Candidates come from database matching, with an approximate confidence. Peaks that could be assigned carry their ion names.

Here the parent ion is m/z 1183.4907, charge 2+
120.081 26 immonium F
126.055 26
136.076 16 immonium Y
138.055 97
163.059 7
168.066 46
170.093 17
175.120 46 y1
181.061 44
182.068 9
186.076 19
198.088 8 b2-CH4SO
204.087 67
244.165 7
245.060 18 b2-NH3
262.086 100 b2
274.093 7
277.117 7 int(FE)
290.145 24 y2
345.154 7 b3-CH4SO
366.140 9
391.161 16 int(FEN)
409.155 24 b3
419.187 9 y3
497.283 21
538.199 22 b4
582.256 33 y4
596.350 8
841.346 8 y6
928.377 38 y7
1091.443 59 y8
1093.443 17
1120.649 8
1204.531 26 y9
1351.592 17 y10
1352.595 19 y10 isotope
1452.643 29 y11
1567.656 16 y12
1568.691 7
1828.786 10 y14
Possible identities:
1. NM(+15.99)FENFDTFIYSC(+57.02)VYEDR, 0.99
Chemical formula: C105H144N24O35S2
Monoisotopic mass: 2364.9667 Da
Share of listed intensity explained: 58%
Bonds covered: 14 of 17
From protein: EF-hand domain-containing family member C2 (EFHC2, Q5JST6)
Protein positions: 631-648
Organism: Homo sapiens
Measured neutral mass: 2364.967 Da
Stretches of unproven order: N1-M2, N5-F6, C13-V14

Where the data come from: Organism of origin: Homo sapiens. Experimental condition: material: ejaculated spermatozoa. Enzyme: trypsin. Fragmentation was done with HCD.